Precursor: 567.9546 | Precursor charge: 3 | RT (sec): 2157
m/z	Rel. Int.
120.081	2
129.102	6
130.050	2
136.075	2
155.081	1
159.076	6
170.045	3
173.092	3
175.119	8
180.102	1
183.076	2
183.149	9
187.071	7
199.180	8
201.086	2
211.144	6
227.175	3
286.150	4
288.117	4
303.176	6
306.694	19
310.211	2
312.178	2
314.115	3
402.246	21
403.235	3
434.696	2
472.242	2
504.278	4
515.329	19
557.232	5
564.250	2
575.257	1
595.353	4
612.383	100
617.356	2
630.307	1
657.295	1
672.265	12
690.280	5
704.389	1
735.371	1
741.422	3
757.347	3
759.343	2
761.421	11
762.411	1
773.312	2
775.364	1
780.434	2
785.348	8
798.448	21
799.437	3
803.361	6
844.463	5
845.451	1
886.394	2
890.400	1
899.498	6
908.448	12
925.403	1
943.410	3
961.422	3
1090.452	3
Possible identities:
1. EAMKDDITGEPLVQR, 99%
Mods: none
Precursor mass error: +1.0 ppm
Intensity explained: 77%
Residues whose order the peaks leave open: E1-A2, M3-D5
Peak annotations:
159.076: internal-TG
173.092: a2
175.119: y1
183.076: b2-H2O
183.149: internal-PL-CO
187.071: internal-GE
201.086: b2
211.144: internal-PL
286.150: y2-NH3
288.117: internal-TGE
303.176: y2
306.694: y5(2+)
310.211: internal-PLV
314.115: b3-H2O
402.246: y3
472.242: internal-KDDI
515.329: y4
557.232: b5-H2O
575.257: b5
595.353: y5-NH3
612.383: y5
672.265: b6-H2O
690.280: b6
741.422: y6
775.364: a7
780.434: y7-H2O
785.348: b7-H2O
798.448: y7
803.361: b7
886.394: b8-H2O
899.498: y8
943.410: b9-H2O
961.422: b9
1090.452: b10

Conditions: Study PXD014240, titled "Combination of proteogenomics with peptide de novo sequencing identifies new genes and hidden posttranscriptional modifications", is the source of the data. This sample is of Sordaria macrospora origin. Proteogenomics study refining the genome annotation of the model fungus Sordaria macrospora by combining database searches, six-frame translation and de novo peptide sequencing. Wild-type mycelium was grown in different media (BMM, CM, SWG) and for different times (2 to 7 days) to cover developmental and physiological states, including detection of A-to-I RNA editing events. The sample: strain: R19027 (wild type); genotype: wild type; genome: PRJNA391581; material: mycelium; time: 7 days; medium: BMM liquid medium; method: trypsin digestion, pH 8. The sample was digested using trypsin.